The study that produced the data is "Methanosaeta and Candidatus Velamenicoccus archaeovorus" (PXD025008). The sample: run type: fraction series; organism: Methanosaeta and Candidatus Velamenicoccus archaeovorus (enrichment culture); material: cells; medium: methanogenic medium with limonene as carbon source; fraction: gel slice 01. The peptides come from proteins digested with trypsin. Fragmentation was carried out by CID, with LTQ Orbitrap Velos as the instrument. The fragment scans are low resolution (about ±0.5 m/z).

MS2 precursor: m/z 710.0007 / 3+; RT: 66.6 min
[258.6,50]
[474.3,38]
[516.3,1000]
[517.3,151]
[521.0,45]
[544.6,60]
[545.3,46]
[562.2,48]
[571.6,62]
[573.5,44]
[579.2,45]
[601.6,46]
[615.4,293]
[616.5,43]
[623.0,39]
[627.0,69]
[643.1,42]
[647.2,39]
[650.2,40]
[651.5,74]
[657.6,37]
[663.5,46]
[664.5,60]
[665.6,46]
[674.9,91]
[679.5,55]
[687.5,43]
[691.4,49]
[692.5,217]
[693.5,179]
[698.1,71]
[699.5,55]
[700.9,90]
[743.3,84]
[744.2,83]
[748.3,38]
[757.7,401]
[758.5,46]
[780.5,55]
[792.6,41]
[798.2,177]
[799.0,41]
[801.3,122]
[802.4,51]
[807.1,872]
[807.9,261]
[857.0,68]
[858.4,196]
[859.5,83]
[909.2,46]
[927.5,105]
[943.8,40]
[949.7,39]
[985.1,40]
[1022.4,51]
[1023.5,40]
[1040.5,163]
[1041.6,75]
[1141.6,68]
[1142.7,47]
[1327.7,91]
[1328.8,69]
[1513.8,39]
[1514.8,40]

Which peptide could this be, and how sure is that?
FATTEETFITEGWVPEDR - very strong

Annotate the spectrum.
516.3  y4
807.1  b14++
757.7  b13++
615.4  y5
858.4  y7
798.2  b14-H2O++
1040.5  b9
517.3  y4 M+1
801.3  y6
927.5  b8
674.9  y11++
1327.7  b12
859.5  y7 M+1
1041.6  b9 M+1
627.0  b11-H2O++
1328.8  b12 M+1
1141.6  b10
664.5  b12++
780.5  b7
679.5  b6
802.4  y6 M+1
258.6  y4++
1142.7  b10 M+1
601.6  y10++
521.0  b9++
616.5  y5 M+1
1514.8  b13 M+1
1513.8  b13

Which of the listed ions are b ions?
b6, b7, b8, b9, b10, b12, b13 and b14.

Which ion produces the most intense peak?
The peak at m/z 516.3 is the ion y4, which here means the last 4 residues (PEDR), charge 1+.

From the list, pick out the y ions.
y4, y5, y6, y7, y10 and y11.